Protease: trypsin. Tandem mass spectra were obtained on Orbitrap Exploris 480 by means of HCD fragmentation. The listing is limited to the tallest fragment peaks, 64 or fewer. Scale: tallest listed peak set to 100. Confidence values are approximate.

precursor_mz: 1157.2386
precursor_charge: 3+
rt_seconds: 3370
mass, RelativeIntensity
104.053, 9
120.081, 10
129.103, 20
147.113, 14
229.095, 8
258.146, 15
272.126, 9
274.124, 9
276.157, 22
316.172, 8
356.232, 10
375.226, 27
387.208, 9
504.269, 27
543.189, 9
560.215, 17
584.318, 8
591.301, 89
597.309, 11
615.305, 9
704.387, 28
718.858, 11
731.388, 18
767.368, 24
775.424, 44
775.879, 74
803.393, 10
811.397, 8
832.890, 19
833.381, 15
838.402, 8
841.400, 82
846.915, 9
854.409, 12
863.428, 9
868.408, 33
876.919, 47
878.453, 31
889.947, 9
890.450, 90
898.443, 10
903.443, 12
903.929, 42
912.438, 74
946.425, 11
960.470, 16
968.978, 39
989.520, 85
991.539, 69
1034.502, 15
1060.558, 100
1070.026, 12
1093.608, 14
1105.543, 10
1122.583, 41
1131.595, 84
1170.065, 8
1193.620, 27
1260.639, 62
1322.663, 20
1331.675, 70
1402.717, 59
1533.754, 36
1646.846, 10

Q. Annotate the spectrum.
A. 147.113 y1 +K, 276.157 y2 +E, 375.226 y3 +V, 504.269 y4 +E, 591.301 y5 +S, 704.387 y6 +I, 775.424 y7 +A, 890.450 y8 +D, 989.520 y9 +V, 1060.558 y10 +A, 1131.595 y11 +A, 1260.639 y12 +E, 1331.675 y13 +A, 1402.717 y14 +A, 1533.754 y15 +M, 1646.846 y16 +L, 356.232 b4, 584.318 b7 +GGN, 731.388 b8 +F, 878.453 b9 +F, 991.539 b10 +I, 1122.583 b11 +M, 1193.620 b12 +A, 597.309 b12^2+, 1322.663 b13 +E, 718.858 b14^2+ +N, 775.879 b15^2+ +N, 841.400 b16^2+ +M, 876.919 b17^2+ +A, 912.438 b18^2+ +A, 968.978 b19^2+ +L, 1034.502 b20^2+ +M, 1070.026 b21^2+ +A, 1105.543 b22^2+ +A, 1170.065 b23^2+ +E, 129.103 y1-H2O, 258.146 y2-H2O, 832.890 b16-NH3^2+, 868.408 b17-NH3^2+, 903.929 b18-NH3^2+, 229.095 NN internal, 272.126 AAE internal, 274.124 MAA internal, 316.172 IMA internal, 387.208 MAAL internal, 104.053 Imm-M, 120.081 Imm-F

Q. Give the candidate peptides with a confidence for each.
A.
#1 KGVAGGNFFIMAENNMAALMAAEAAVDAISEVEK: 0.99

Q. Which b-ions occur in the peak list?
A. b4, b7, b8, b9, b10, b11, b12, b13, b14, b15, b16, b17, b18, b19, b20, b21, b22 and b23.

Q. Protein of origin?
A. Formylmethanofuran--tetrahydromethanopterin formyltransferase (ftr, Q6LWU5, Methanococcus maripaludis), residues 162 to 195.

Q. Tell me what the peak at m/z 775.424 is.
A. The ion at m/z 775.424 is y7, corresponding to the last 7 residues (AISEVEK), charge 1+.